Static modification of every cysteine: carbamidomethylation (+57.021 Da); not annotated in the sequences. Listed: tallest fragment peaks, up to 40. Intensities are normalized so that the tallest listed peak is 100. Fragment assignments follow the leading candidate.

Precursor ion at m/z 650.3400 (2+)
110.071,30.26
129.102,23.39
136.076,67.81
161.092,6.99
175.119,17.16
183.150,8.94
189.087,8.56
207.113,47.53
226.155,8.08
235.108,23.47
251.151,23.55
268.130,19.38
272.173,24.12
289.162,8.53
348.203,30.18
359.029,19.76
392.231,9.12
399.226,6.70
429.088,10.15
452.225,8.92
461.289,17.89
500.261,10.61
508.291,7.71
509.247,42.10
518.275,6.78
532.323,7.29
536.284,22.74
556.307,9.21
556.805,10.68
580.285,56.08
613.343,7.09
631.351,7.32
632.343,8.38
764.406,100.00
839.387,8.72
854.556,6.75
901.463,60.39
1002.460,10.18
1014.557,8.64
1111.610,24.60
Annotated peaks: y_1 = 175.119, y_2 = 289.162, y_3 = 452.225, y_4 = 509.247, y_5 = 580.285, y_7 = 764.406, y_8 = 901.463, y_9 = 1014.557, y_10 = 1111.610, y_10^2+ = 556.307, b_2 = 189.087, b_4 = 399.226, b_5 = 536.284, b_3-18 = 268.130, b_5-18 = 518.275, b_6-18 = 631.351, a_2 = 161.092, a_5 = 508.291, internal-LH = 251.151, internal-PLH = 348.203, internal-PLHL = 461.289, internal-PLHLA = 532.323, immonium H = 110.071, immonium Y = 136.076, y_10^2+ isotope = 556.805
Interpretation: STPLHLAAGYNR, fairly confident
Mods: none; Precursor error: -5.9 ppm; Explained intensity: 73%; Neutral mass: 1298.665 Da; Residues whose order the peaks leave open: S1-T2, L6-A7

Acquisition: Sample species: Homo sapiens. Proteins were subjected to digestion with trypsin. These are HCD spectra.